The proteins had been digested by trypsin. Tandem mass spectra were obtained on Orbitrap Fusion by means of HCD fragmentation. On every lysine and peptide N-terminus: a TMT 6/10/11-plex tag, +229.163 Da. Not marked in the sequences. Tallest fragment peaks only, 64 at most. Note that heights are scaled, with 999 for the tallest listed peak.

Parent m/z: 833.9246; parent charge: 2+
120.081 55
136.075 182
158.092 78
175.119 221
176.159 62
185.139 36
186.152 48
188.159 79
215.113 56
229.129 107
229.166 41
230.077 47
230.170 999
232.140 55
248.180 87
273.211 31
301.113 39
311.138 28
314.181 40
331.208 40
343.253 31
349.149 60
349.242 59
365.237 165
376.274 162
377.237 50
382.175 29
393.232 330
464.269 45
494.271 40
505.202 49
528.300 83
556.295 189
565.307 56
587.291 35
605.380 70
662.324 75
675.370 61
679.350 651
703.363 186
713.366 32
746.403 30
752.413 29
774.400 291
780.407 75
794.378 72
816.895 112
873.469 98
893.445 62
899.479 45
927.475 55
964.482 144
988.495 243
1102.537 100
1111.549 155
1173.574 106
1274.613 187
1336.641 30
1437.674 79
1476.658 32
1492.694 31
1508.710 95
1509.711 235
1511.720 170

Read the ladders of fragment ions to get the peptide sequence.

The precursor has m/z 833.9246 and charge 2+, which gives a neutral mass of 1665.835 Da.

Stepping through the y ions from the C-terminus, beginning from water plus a proton (19.018):
y1 175.119: +156.101 = R
y2 232.140: +57.021 = G
y3 331.208: +99.068 = V
y4 494.271: +163.063 = Y
y5 565.307: +71.036 = A
y6 679.350: +114.043 = N
y7 794.378: +115.028 = D
y8 893.445: +99.067 = V
y9 964.482: +71.037 = A
y10 1111.549: +147.067 = F
y11 1274.613: +163.064 = Y
From the final y ion to the full peptide (MH+): 392.23 = Y with the terminal +229.16

b ions read from the N-terminal end; the starting point is a proton (1.007):
b1 393.232: +392.225 = Y with the terminal +229.16
b2 556.295: +163.063 = Y
b3 703.363: +147.068 = F
b4 774.400: +71.037 = A
b5 873.469: +99.069 = V
b6 988.495: +115.026 = D
b7 1102.537: +114.042 = N
b8 1173.574: +71.037 = A
b9 1336.641: +163.067 = Y
From the last b ion to the whole peptide (MH+, less water): 312.19 = perhaps R + R

It matches YYFAVDNAYVGR, which is 1665.835 Da by calculation.

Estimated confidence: almost certain
Annotated peaks:
- Imm-F, 120.08
- Imm-Y, 136.08
- y1-NH3, 158.09
- y1, 175.12
- y2-NH3, 215.11
- int(DN), 230.08
- whole tag, 230.17
- y2, 232.14
- int(DNA), 301.11
- int(YF), 311.14
- y3-NH3, 314.18
- y3, 331.21
- int(NAY), 349.15
- a1, 365.24
- int(YFA), 382.18
- b1, 393.23
- y4, 494.27
- a2, 528.30
- b2, 556.30
- y5, 565.31
- y6-NH3, 662.32
- a3, 675.37
- y6, 679.35
- b3, 703.36
- a4, 746.40
- b4, 774.40
- y7, 794.38
- b5, 873.47
- y8, 893.45
- y9, 964.48
- b6, 988.50
- b7, 1102.54
- y10, 1111.55
- b8, 1173.57
- y11, 1274.61
- b9, 1336.64